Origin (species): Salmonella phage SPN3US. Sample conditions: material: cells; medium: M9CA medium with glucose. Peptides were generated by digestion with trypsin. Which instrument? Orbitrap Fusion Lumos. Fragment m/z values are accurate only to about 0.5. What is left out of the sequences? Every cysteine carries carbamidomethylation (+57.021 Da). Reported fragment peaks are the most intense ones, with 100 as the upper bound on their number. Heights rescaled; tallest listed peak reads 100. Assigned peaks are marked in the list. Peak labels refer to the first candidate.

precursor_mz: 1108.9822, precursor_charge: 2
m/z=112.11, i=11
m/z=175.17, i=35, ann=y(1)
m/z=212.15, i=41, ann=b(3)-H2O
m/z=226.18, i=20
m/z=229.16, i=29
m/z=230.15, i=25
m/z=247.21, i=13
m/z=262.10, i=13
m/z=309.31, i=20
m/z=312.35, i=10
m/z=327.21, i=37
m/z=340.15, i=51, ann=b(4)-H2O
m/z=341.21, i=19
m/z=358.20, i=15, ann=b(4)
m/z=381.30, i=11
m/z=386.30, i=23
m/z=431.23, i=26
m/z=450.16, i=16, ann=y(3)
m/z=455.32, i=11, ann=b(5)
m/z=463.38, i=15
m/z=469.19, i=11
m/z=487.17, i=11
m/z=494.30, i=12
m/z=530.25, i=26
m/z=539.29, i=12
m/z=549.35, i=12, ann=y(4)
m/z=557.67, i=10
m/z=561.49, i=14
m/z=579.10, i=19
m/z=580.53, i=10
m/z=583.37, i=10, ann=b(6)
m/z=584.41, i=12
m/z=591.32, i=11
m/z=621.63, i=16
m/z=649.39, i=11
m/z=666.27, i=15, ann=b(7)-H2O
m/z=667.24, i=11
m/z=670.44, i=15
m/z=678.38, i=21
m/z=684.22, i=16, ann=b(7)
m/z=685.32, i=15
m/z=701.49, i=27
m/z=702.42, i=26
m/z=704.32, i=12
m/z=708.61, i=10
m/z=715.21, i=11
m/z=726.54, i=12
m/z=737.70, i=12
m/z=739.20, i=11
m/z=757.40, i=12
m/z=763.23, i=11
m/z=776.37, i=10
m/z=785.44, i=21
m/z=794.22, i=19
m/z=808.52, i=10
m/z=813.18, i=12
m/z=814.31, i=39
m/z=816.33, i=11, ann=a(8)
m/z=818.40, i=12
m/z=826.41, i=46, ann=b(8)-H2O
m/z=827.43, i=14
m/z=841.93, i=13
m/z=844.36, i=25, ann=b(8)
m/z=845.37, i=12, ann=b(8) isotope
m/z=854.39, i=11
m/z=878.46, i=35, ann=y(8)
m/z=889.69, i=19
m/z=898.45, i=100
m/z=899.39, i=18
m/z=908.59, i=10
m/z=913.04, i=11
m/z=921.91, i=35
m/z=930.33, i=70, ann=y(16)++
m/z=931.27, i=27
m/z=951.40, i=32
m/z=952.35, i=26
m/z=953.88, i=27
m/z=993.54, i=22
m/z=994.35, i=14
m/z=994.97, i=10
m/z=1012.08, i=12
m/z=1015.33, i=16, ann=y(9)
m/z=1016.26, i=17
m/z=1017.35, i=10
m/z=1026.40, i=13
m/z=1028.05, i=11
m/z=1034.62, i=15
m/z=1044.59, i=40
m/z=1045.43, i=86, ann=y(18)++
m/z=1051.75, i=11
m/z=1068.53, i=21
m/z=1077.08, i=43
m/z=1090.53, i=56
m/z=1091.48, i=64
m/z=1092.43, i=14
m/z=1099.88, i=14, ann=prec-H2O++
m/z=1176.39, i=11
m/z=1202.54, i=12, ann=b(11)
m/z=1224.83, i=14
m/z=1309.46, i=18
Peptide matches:
1) AGTQPQTCPTCHGSGQVQM[Oxidation]R, probability 0.99
Mods: oxidation on M19
Calculated mass: 2215.9521 Da
Observed mass: 2215.950 Da
Order not shown by the fragments: A1-G2, T3-Q4, P9-C11, G13-Q16, Q18-M19